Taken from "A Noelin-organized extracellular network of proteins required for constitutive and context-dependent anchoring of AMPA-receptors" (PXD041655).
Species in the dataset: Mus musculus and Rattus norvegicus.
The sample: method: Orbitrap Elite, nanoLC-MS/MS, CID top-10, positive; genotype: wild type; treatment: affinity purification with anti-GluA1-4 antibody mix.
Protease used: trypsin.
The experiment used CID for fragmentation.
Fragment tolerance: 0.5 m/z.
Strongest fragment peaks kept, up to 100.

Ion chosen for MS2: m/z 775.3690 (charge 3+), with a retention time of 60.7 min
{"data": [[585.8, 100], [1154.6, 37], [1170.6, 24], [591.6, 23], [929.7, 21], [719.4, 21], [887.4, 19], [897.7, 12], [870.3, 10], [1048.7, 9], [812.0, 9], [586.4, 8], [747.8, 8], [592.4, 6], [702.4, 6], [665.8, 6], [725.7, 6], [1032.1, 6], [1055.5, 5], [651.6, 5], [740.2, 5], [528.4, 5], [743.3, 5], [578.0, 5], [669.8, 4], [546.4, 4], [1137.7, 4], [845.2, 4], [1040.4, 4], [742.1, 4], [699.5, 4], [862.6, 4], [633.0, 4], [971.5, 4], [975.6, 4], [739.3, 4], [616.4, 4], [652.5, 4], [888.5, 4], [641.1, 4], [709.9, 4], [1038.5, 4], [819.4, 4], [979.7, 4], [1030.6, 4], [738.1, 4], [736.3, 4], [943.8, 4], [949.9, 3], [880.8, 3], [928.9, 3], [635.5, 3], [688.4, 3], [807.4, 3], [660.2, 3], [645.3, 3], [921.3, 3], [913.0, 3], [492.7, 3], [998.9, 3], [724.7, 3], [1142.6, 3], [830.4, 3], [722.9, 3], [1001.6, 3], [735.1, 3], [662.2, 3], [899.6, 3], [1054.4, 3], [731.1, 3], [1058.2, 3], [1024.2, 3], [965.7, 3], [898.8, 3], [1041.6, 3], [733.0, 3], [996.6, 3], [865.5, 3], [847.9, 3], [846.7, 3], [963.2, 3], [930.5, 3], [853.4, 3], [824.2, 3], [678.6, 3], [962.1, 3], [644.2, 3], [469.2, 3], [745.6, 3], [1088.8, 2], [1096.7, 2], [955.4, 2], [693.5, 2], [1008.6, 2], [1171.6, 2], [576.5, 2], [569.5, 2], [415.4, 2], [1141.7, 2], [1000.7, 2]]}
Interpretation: GNAGDC[Propionamide]LANPAVPWGQGVEIER [35%]
Precursor neutral mass: 2323.085 Da
Labelled peaks:
546.4: y4
1170.6: y10
585.8: y10++
1154.6: b12
719.4: y13++ or b14++
812.0: y15++ or b16++
887.4: b9 or y8
1171.6: y10 M+1